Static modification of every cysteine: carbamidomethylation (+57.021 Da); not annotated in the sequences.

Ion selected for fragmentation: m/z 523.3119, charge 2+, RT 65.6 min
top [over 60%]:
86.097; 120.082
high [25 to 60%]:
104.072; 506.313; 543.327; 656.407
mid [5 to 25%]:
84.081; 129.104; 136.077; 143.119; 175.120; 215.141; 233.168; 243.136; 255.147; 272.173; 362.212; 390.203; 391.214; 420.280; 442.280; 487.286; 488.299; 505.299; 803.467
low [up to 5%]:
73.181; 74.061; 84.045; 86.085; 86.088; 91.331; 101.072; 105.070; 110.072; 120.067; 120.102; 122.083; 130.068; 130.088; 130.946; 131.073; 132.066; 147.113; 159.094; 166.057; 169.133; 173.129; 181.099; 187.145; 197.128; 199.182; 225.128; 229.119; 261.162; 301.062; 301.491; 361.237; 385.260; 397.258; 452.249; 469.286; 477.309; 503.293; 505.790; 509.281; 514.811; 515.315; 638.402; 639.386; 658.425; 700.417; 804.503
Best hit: [+27.9949]-TLFITGLPR (prob. 90%)
PTMs: formylation on the N-terminus
Calculated monoisotopic mass: 1044.5968 Da
Precursor mass error: +11.9 ppm
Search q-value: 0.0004
Source protein: Mechanosensitive cation channel TMEM63A (TMEM63A, O94886)
Position in protein: 229-237
Species: Homo sapiens
What each peak is: 120.082 Imm-F; 86.097 Imm-L/I; 543.327 y5; 656.407 y6; 442.280 y4; 390.203 b3; 175.120 y1; 272.173 y2; 243.136 b2; 255.147 y2-NH3; 215.141 a2; 803.467 y7; 233.168 LF-CO internal; 362.212 a3; 385.260 y3; 261.162 LF internal; 503.293 b4; 639.386 y6-NH3; 638.402 y6-H2O; 74.061 Imm-T

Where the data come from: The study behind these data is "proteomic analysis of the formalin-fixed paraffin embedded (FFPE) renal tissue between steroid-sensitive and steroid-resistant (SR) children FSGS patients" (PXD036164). Sample origin: Homo sapiens. Experimental condition: material: kidney biopsy, formalin-fixed paraffin-embedded; clinical group: focal segmental glomerulosclerosis (children). Enzyme used for proteolysis: trypsin. Instrument = Q Exactive HF; fragmentation = HCD.